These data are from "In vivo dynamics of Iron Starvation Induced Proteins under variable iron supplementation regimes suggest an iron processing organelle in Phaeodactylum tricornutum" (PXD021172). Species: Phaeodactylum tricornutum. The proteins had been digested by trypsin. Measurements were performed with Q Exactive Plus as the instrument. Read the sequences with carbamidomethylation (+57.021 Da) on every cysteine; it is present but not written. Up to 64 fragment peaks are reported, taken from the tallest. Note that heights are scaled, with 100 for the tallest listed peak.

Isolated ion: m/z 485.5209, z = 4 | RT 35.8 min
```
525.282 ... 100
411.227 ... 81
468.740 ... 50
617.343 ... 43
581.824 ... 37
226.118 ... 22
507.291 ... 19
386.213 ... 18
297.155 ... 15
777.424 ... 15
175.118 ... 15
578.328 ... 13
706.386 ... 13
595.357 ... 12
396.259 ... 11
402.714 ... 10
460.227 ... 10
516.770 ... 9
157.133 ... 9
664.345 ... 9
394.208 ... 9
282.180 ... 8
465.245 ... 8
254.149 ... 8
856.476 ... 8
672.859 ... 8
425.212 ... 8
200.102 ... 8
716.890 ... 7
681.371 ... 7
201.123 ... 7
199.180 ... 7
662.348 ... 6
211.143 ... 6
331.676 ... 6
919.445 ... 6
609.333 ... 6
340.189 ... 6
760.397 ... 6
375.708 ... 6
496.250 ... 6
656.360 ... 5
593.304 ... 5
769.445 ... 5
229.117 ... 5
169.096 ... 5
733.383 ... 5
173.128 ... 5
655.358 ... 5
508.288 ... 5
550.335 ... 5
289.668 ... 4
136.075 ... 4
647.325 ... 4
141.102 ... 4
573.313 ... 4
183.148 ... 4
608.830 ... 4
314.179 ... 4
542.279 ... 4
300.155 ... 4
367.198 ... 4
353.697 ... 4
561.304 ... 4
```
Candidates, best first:
  LPAPQAQAIIDAAHRPNR	0.99
Mods: none
Molecular formula: C84H139N29O24
Monoisotopic mass: 1938.0548 Da
Matched intensity: 85%
Bond coverage: 14 of 17
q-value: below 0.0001
Protein: Uncharacterized protein (PHATRDRAFT_46336, B7G0V7)
Observed mass: 1938.054 Da
Marked peaks: 175.118 = y(1) | 386.213 = y(3) | 340.189 = y(5)++ | 375.708 = y(6)++ | 411.227 = y(7)++ | 468.740 = y(8)++ | 525.282 = y(9)++ | 581.824 = y(10)++ | 617.343 = y(11)++ | 681.371 = y(12)++ | 716.890 = y(13)++ | 609.333 = y(17)+++ | 211.143 = b(2) | 282.180 = b(3) | 507.291 = b(5) | 578.328 = b(6) | 706.386 = b(7) | 777.424 = b(8) | 662.348 = y(5)-NH3 | 331.676 = y(5)-NH3++ | 733.383 = y(6)-NH3 | 367.198 = y(6)-NH3++ | 402.714 = y(7)-NH3++ | 919.445 = y(8)-NH3 | 460.227 = y(8)-NH3++ | 516.770 = y(9)-NH3++ | 573.313 = y(10)-NH3++ | 608.830 = y(11)-NH3++ | 672.859 = y(12)-NH3++ | 561.304 = b(6)-NH3 | 760.397 = b(8)-NH3 | 183.148 = a(2) | 550.335 = a(6) | 141.102 = internal PA-CO | 169.096 = internal PA | 200.102 = internal QA | 201.123 = internal ID-CO | 226.118 = internal PQ | 229.117 = internal ID | 297.155 = internal APQ | 300.155 = internal IDA | 394.208 = internal PAPQ | 425.212 = internal PQAQ | 465.245 = internal PAPQA | 496.250 = internal PQAQA | 593.304 = internal PAPQAQ